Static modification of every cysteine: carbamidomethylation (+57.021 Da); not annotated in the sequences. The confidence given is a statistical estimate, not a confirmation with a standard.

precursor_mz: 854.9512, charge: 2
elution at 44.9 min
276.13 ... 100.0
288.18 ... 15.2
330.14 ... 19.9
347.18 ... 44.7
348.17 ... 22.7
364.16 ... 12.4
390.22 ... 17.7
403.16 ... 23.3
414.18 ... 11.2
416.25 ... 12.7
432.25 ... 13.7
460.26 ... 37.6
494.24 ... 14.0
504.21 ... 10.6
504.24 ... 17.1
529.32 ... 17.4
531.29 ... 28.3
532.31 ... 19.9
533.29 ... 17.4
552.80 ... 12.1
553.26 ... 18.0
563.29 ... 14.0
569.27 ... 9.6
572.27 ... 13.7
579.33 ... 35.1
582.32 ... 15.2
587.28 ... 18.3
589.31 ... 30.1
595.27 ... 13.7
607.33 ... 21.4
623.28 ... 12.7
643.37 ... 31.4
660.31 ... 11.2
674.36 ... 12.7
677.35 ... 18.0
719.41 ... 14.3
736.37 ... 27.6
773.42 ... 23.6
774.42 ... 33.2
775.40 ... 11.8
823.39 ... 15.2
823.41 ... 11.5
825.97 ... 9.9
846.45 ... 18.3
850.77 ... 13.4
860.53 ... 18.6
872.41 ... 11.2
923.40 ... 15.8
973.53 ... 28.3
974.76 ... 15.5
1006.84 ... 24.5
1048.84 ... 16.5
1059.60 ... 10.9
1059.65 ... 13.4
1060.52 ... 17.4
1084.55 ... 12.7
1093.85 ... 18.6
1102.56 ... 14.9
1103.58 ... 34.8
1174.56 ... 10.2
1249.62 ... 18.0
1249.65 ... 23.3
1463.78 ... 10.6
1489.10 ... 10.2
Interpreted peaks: {"276.13": "b2", "347.18": "b3", "460.26": "b4", "579.33": "a5", "589.31": "b5-H2O", "531.29": "y4", "973.53": "y8", "736.37": "b6", "773.42": "y6", "1249.65": "y10", "607.33": "b5", "330.14": "b3-NH3", "846.45": "precursor-NH3 2+", "823.39": "b7", "1102.56": "y9", "416.25": "y3", "1084.55": "y9-H2O"}
First choice: FQALFESIELDQIR (secure)
Mods: none; Calculated mass: 1707.8832 Da; Precursor mass error: +2.7 ppm; Backbone bonds with an ion: 9 of 13; Source protein: 4-hydroxyphenylpyruvate dioxygenase (CCNA_02616, A0A0H3CB33); Location: 336-349; Neutral mass: 1707.888 Da; Residues whose order the peaks leave open: F1-Q2, E9-L10, Q12-R14

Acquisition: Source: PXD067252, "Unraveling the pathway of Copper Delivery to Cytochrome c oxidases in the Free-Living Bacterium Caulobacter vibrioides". Organism: Caulobacter vibrioides NA1000. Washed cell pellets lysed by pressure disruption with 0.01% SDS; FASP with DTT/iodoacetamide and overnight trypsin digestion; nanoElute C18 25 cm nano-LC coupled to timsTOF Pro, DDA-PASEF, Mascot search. The digest was prepared with trypsin. The mass spectrometer was timsTOF Pro.